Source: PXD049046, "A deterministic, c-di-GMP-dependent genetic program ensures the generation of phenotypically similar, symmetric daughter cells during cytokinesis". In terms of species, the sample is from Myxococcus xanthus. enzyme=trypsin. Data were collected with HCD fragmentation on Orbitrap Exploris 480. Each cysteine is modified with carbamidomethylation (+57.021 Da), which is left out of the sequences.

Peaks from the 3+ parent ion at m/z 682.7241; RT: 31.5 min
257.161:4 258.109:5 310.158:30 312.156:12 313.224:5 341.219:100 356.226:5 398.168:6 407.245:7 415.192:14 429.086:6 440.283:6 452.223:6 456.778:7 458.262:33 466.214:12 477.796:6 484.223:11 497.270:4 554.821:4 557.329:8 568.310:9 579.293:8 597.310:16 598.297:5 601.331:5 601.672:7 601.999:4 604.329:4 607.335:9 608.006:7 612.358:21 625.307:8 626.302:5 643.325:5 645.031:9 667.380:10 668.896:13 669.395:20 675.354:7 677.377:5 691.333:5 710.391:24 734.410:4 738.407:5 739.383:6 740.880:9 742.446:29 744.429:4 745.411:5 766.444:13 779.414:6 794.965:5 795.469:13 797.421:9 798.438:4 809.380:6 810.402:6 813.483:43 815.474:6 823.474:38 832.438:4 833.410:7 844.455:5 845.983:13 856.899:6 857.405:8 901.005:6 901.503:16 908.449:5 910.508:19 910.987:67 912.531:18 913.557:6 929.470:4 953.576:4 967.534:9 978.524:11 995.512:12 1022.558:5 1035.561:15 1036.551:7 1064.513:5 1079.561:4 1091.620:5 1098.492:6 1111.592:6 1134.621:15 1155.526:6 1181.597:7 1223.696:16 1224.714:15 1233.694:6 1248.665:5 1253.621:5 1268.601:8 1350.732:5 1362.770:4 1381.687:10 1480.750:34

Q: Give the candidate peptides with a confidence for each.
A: LLEK(bio)LPDVVAGKVPDVK
Estimated confidence: probable
Also possible: -

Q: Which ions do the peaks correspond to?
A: {"257.16": "AGK internal", "312.16": "PDV internal", "407.25": "y8++", "456.78": "y9++", "458.26": "y4", "554.82": "y11-H2O++", "557.33": "y5", "579.29": "LEK(bio)-H2O internal", "597.31": "LEK(bio) internal", "607.34": "y15+++", "612.36": "y12++", "645.03": "y16+++", "668.90": "y13++", "669.40": "y13++ isotope", "710.39": "b4", "742.45": "y7", "794.97": "b13++", "795.47": "y8-H2O", "813.48": "y8", "823.47": "b5", "845.98": "y14++", "901.01": "b15++", "901.50": "y15-H2O++", "910.51": "y15++", "1035.56": "b7", "1134.62": "b8", "1223.70": "y12", "1233.69": "b9"}